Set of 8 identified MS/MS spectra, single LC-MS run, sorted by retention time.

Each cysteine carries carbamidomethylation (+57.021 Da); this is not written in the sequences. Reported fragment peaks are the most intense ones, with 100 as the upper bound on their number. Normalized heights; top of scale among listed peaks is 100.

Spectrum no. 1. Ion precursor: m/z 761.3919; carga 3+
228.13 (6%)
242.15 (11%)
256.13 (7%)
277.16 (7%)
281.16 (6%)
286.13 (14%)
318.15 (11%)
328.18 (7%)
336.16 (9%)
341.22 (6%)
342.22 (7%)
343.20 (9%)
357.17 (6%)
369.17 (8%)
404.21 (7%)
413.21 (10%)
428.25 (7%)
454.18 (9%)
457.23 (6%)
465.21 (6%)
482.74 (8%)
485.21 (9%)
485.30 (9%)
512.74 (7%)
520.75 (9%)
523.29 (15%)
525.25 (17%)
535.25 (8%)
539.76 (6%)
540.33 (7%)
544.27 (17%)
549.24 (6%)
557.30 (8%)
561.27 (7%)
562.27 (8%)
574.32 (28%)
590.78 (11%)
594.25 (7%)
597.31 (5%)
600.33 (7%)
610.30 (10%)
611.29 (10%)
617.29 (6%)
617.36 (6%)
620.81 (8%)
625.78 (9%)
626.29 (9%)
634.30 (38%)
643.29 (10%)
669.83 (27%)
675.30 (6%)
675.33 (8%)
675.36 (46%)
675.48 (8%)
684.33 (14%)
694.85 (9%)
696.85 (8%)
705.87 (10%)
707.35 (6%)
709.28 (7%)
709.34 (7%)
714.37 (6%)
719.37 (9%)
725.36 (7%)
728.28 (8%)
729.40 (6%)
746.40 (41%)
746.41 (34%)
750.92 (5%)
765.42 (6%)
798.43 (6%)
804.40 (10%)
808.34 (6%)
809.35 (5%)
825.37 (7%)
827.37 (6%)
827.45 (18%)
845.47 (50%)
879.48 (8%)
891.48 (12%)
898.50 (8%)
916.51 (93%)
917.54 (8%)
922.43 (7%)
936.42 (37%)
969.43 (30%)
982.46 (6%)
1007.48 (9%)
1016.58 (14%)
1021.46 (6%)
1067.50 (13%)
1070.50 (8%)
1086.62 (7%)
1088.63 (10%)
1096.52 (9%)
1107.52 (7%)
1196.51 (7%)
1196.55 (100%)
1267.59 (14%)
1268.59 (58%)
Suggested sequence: FLPHTEEDVQAVAVATGLDAAK, probability 90%
From protein: Pyruvate, phosphate dikinase (CCNA_01538, A0A0H3C7L8)
Taxon: Caulobacter vibrioides
Precursor neutral mass: 2281.154 Da
Peaks accounted for:
404.21,y4
574.32,y6
675.36,y7
746.40,y8
845.47,y9
916.51,y10
1086.62,y12
725.36,b6
969.43,b8
485.21,b8 2+
1196.55,b10
1267.59,b11
634.30,b11 2+
804.40,b15 2+
557.30,y6-NH3
827.45,y9-H2O
898.50,y10-H2O
707.35,b6-H2O
625.78,b11-NH3 2+
675.33,b12-NH3 2+
228.13,int. VQ
242.15,int. AVA
318.15,int. PHT-H2O
336.16,int. PHT
341.22,int. AVAV
343.20,int. AVAT
357.17,int. GLDA
626.29,b11-NH3 2+ M+1

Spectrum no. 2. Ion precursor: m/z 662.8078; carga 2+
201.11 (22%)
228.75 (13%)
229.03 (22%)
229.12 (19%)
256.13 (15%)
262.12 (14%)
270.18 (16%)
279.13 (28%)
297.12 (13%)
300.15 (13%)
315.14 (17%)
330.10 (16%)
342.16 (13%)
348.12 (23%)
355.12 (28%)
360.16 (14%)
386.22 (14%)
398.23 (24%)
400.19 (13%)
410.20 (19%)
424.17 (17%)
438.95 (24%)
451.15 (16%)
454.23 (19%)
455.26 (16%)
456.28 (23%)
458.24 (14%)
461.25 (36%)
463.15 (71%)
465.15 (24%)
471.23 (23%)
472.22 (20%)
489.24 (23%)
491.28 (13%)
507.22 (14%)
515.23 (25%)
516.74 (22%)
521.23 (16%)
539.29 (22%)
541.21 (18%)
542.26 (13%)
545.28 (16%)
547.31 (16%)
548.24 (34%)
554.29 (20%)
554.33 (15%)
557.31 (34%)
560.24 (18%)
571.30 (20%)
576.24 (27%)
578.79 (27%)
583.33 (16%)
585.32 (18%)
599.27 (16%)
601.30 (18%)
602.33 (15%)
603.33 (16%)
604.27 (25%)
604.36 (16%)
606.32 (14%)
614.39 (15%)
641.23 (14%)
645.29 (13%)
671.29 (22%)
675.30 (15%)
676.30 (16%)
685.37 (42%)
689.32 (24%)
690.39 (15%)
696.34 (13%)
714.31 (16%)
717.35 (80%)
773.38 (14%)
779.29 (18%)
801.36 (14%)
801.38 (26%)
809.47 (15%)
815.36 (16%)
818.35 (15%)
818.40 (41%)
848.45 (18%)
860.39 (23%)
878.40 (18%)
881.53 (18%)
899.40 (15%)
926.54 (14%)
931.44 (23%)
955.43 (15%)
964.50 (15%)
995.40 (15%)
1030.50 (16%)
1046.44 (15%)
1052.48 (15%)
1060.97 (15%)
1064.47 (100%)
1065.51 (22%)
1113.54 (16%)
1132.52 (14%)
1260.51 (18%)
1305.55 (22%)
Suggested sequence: FGGQVLDTMDIE, probability 99%
From protein: Thioredoxin reductase (CCNA_03013, A0A0H3CAI8)
Taxon: Caulobacter vibrioides
Precursor neutral mass: 1323.601 Da
Peaks accounted for:
507.22,y4
262.12,b3
489.24,b5
602.33,b6
717.35,b7
818.40,b8
1064.47,b10
818.35,y7-H2O
471.23,b5-H2O
472.22,b5-NH3
801.38,b8-NH3
931.44,b9-H2O
1046.44,b10-H2O

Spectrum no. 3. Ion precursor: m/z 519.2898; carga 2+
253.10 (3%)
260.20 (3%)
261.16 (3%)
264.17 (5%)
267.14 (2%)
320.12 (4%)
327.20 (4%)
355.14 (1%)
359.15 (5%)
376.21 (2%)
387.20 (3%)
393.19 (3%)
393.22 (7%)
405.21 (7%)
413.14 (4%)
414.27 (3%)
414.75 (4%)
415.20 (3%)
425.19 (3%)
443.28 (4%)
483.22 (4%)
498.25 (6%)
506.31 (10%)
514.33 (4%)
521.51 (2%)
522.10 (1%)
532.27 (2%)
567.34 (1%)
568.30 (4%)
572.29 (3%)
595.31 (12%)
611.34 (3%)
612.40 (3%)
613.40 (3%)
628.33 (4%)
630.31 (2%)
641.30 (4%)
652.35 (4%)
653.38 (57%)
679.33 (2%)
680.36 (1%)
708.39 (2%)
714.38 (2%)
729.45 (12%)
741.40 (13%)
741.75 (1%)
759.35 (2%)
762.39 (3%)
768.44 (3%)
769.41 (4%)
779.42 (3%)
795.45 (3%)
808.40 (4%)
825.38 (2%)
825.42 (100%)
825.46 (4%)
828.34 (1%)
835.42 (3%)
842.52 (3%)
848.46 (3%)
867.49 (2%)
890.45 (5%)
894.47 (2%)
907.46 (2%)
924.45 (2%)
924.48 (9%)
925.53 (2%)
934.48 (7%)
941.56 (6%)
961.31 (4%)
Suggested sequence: LVGDFLFAR, probability 95%
From protein: Octaprenyl diphosphate synthase (CCNA_02198, A0A0H3C986)
Taxon: Caulobacter vibrioides
Precursor neutral mass: 1036.565 Da
Peaks accounted for:
393.22,y3
506.31,y4
653.38,y5
327.20,y5 2+
825.42,y7
924.48,y8
532.27,b5
808.40,y7-NH3
907.46,y8-NH3
261.16,int. FL

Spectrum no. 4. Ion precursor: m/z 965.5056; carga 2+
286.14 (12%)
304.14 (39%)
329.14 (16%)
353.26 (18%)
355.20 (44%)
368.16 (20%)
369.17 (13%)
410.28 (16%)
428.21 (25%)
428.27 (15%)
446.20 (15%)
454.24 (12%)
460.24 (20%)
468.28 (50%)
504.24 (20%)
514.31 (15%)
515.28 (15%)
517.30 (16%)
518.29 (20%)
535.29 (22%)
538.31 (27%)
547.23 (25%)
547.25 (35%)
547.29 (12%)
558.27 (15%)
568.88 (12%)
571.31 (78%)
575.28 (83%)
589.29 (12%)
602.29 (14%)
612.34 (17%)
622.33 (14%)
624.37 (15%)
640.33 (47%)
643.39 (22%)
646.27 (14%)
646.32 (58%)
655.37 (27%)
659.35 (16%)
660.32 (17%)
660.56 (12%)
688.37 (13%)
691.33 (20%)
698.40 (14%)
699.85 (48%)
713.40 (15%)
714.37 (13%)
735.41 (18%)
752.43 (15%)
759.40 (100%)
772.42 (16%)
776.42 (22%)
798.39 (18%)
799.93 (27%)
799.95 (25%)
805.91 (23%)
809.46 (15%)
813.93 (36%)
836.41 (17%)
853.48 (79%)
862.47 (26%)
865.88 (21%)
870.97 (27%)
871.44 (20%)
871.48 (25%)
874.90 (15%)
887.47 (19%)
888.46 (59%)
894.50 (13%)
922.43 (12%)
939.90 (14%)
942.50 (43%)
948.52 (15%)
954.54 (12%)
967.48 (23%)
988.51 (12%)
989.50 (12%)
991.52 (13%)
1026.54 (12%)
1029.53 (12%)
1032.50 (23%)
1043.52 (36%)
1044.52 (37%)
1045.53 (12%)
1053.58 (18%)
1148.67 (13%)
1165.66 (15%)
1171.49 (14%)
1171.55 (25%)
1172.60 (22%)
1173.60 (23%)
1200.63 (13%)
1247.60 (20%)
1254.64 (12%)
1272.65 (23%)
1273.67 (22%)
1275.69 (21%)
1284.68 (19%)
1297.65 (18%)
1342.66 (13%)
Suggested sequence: VADAAFALQTGQVSGPIIGD, probability 90%
From protein: Parvulin-like PPIase (CCNA_01971, A0A0H3C975)
Taxon: Caulobacter vibrioides
Precursor neutral mass: 1928.997 Da
Peaks accounted for:
571.31,y6
942.50,y10
1043.52,y11
1284.68,y13
286.14,b3
428.21,b5
575.28,b6
646.32,b7
759.40,b8
887.47,b9
988.51,b10
1045.53,b11
1173.60,b12
1272.65,b13
640.33,y7-H2O
1254.64,b13-H2O
1342.66,b14-NH3
547.29,a6
329.14,int. ADAA
355.20,int. SGPI

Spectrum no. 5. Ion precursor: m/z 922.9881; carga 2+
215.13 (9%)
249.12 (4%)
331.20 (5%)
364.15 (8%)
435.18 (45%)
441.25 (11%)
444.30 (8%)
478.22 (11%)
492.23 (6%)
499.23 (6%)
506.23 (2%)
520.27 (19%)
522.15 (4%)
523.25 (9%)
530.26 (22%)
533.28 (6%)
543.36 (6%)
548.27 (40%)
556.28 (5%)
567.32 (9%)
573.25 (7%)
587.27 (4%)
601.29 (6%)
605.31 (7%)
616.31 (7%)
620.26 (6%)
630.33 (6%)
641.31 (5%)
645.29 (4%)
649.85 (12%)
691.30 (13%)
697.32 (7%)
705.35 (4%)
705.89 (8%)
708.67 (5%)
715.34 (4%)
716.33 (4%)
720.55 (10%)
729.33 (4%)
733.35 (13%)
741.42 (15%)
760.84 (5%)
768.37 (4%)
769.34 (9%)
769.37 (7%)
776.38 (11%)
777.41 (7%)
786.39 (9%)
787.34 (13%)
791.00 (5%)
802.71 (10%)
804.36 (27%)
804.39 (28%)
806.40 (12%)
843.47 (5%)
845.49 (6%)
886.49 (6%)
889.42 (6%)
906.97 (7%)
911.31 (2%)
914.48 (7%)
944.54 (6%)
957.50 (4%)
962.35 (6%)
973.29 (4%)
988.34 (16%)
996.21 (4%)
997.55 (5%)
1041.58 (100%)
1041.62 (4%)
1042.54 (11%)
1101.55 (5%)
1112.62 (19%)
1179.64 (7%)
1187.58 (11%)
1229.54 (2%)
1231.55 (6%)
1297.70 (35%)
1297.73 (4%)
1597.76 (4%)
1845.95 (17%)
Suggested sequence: TFDAIGQAPTGGWVLVGR, probability 99%
From protein: 17 kDa surface antigen (CCNA_00359, A0A0H3C5P3)
Taxon: Caulobacter vibrioides
Precursor neutral mass: 1843.962 Da
Peaks accounted for:
543.36,y5
843.47,y8
944.54,y9
1041.58,y10
1112.62,y11
1297.70,y13
705.89,y14 2+
741.42,y15 2+
249.12,b2
364.15,b3
435.18,b4
548.27,b5
733.35,b7
804.39,b8
530.26,b5-H2O
587.27,b6-H2O
715.34,b7-H2O
716.33,b7-NH3
786.39,b8-H2O
520.27,a5
705.35,a7
914.48,precursor-NH3 2+
499.23,int. PTGGW

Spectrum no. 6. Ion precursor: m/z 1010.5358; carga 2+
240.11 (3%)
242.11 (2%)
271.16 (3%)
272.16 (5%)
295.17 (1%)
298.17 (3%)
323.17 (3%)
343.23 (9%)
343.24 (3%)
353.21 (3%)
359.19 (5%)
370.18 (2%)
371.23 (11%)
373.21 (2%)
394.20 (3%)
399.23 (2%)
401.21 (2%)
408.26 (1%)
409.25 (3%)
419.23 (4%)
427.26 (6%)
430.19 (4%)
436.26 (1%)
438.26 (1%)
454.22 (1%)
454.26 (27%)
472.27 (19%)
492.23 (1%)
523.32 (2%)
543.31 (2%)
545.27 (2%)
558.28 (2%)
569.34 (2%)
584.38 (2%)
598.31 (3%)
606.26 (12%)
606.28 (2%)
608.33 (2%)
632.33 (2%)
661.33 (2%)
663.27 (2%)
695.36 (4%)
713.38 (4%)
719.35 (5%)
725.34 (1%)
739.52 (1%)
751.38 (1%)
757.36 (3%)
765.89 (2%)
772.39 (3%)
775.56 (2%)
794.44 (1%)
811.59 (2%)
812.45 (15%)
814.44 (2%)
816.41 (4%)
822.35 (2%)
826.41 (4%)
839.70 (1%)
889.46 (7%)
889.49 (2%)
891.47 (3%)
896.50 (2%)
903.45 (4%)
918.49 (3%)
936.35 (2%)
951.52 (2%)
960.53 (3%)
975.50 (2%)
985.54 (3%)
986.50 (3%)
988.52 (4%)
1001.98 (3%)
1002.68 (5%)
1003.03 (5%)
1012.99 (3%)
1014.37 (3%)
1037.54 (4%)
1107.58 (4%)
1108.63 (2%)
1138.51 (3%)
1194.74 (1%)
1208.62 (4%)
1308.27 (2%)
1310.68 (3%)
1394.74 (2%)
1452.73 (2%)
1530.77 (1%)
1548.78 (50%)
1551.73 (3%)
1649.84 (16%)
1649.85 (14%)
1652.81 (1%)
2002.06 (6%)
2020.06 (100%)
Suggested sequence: TLGVTPGSVTAFGLINDTEK, probability 99%
From protein: RNA-binding protein ProXp-ala (CCNA_00110, A0A0H3C2S2)
Taxon: Caulobacter vibrioides
Precursor neutral mass: 2019.057 Da
Peaks accounted for:
492.23,y4
606.28,y5
719.35,y6
889.46,y8
1107.58,y10
1208.62,y11
1394.74,y13
1548.78,y15
1649.84,y16
272.16,b3
371.23,b4
472.27,b5
713.38,b8
812.45,b9
359.19,y3-H2O
814.44,y7-H2O
545.27,y10-H2O 2+
1530.77,y15-H2O
765.89,y15-H2O 2+
816.41,y16-H2O 2+
353.21,b4-H2O
454.26,b5-H2O
608.33,b7-H2O
695.36,b8-H2O
794.44,b9-H2O
343.23,a4
2020.06,precursor
242.11,int. PGS

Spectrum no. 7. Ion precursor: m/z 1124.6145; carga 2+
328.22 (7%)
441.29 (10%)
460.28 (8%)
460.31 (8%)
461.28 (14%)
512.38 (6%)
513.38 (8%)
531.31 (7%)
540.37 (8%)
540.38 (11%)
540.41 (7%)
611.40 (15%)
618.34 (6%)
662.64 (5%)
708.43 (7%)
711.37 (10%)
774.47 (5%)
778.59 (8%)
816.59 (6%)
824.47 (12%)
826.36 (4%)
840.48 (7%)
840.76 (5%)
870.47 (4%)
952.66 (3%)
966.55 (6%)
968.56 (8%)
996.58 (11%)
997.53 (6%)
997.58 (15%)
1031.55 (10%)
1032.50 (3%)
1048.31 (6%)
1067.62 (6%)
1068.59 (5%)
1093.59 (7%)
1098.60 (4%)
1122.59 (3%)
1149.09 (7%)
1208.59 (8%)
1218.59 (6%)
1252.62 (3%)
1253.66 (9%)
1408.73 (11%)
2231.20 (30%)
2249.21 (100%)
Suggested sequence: ILTLVADNPEDAPPALSALAEK, probability 90%
From protein: Uncharacterized protein (CCNA_02565, A0A0H3CAU9)
Taxon: Caulobacter vibrioides
Precursor neutral mass: 2247.214 Da
Peaks accounted for:
460.28,y4
531.31,y5
618.34,y6
996.58,y10
1067.62,y11
1408.73,y14
540.37,b5
611.40,b6
840.48,b8
1252.62,b12
708.43,b7-H2O
512.38,a5

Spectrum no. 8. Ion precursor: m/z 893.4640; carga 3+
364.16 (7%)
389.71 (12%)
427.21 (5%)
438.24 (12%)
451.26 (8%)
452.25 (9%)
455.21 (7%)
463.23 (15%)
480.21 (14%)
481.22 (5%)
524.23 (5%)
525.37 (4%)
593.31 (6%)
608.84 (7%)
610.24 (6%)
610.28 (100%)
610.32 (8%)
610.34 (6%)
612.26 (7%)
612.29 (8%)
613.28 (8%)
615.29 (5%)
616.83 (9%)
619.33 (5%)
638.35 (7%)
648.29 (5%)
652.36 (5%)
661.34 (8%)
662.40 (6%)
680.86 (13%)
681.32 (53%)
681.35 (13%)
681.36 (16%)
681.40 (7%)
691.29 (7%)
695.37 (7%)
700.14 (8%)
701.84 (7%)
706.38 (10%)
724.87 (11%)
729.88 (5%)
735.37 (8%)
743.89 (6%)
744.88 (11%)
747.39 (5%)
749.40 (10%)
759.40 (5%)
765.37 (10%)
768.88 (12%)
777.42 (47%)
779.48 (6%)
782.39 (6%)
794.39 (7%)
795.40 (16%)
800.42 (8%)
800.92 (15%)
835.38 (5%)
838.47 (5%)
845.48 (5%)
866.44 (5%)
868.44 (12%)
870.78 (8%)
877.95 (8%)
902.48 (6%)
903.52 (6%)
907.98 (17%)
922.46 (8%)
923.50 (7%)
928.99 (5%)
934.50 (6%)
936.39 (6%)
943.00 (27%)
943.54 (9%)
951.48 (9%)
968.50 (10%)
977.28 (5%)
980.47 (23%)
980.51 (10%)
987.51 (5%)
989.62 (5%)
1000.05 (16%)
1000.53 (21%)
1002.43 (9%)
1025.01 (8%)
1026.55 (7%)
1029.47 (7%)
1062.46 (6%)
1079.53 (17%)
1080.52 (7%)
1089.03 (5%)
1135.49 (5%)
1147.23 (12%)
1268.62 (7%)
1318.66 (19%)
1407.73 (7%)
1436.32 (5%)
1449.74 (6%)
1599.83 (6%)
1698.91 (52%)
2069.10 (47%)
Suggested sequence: DHGAVIIAPLDESPALVDAIAPEHVE, probability 90%
From protein: Histidinol dehydrogenase (hisD, Q9A5V1)
Taxon: Caulobacter vibrioides
Precursor neutral mass: 2677.370 Da
Peaks accounted for:
610.28,y5
681.32,y6
980.47,y9
1079.53,y10
680.86,y13 2+
951.48,y18 2+
593.31,b6
706.38,b7
777.42,b8
1318.66,b13
743.89,b15 2+
1599.83,b16
800.42,b16 2+
1698.91,b17
943.00,b19 2+
2069.10,b21
759.40,b8-H2O
455.21,int. PLDE
463.23,int. PEHV
681.36,y13 2+ M+1
800.92,b16 2+ M+1

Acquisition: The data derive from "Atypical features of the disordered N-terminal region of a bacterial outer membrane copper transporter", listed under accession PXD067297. The sample is from Caulobacter vibrioides NA1000. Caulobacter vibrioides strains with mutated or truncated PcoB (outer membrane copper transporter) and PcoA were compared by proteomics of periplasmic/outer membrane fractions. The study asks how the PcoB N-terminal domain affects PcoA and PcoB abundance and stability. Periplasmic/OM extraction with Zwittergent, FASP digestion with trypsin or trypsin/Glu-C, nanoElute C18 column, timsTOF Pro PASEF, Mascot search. Conditions of this sample: strain: NA1000; medium: PYE. The sample was digested using trypsin. Instrument: timsTOF Pro.